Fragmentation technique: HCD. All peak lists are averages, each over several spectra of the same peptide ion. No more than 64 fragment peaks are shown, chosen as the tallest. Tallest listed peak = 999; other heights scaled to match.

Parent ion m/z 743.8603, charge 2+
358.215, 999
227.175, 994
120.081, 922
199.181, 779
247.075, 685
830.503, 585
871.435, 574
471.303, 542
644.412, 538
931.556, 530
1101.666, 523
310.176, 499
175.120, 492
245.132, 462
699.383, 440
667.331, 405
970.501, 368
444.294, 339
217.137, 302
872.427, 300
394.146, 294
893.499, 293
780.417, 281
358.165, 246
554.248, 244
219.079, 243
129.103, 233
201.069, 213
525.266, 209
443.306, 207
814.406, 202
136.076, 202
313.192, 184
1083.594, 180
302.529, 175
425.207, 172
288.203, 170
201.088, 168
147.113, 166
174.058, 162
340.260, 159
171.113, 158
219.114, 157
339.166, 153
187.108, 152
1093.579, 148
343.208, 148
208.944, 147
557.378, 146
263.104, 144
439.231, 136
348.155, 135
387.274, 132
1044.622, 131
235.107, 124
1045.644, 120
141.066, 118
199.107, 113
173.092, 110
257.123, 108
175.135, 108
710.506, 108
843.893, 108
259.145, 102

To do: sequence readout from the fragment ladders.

The precursor ion (m/z 743.8603, charge 2+) has a neutral mass of 1485.706 Da.

With water plus a proton (19.018) as the starting point, the y ladder from the C-terminus reads:
y1 147.113: +128.095 = K
y2 310.176: +163.063 = Y
y3 425.207: +115.031 = D
y4 554.248: +129.041 = E
y5 667.331: +113.083 = L/I
y6 780.417: +113.086 = L/I
y7 893.499: +113.082 = L/I
y9 1093.579: +200.080 = a gap, perhaps A + E, or C + P
MH+ - last y ion: 393.13 = an open gap

Take a proton (1.007) as the start and read the b series from the N-terminus:
b2 247.075: +246.068 = a gap, perhaps D + M
b3 394.146: +147.071 = F

Putting the steps together: <246.068>F<200.080>LLLEDYK. This is not a full sequence. Read L as L or I.

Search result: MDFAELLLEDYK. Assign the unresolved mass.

Gap 246.068 -> MD (246.067)
Gap 200.080 -> AE (200.080)
Its calculated mass is 1485.706 Da, and the precursor gives 1485.706.

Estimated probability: 99%
Assignments: y1 +K at 147.113, y2 +Y at 310.176, y3 +D at 425.207, y4 +E at 554.248, y5 +L at 667.331, y6 +L at 780.417, y7 +L at 893.499, y9 +AE at 1093.579, b2 +MD at 247.075, b3 +F at 394.146, y1-H2O at 129.103, a2 at 219.079, internal LLL at 340.260, internal FAE at 348.155, internal LED at 358.165, immonium F at 120.081, immonium Y at 136.076